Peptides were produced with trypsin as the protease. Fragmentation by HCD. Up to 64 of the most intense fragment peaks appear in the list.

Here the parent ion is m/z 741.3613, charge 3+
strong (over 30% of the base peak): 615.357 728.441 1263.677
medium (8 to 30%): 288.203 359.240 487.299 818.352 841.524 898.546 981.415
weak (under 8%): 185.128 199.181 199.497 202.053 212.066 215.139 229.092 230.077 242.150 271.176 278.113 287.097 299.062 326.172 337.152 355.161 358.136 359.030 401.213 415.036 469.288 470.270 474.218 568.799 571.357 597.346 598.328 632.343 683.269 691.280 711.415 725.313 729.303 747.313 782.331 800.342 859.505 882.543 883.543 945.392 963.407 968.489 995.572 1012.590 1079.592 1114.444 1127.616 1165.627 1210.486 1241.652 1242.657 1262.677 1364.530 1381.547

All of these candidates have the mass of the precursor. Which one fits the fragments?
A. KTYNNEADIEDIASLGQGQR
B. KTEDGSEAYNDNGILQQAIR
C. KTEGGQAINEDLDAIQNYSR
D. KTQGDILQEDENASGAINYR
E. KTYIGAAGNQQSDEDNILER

Option B. Matched b and y ions by option: 0 for A, 17 for B, 0 for C, 0 for D and 0 for E.

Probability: 0.99
Labelled peaks:
  185.128 int AI
  230.077 int ND
  242.150 int LQ
  271.176 y(2)-NH3
  278.113 int YN
  287.097 int DNG
  288.203 y(2)
  359.240 y(3)
  469.288 y(4)-H2O
  470.270 y(4)-NH3
  474.218 b(4)
  487.299 y(4)
  598.328 y(5)-NH3
  615.357 y(5)
  691.280 b(13)^2+
  711.415 y(6)-NH3
  728.441 y(6)
  729.303 b(7)-H2O
  747.313 b(7)
  800.342 b(8)-H2O
  818.352 b(8)
  841.524 y(7)
  898.546 y(8)
  963.407 b(9)-H2O
  981.415 b(9)
  995.572 y(9)-NH3
  1012.590 y(9)
  1127.616 y(10)
  1210.486 b(11)
  1241.652 y(11)
  1242.657 y(11) 13C
  1364.530 b(13)-NH3
  1381.547 b(13)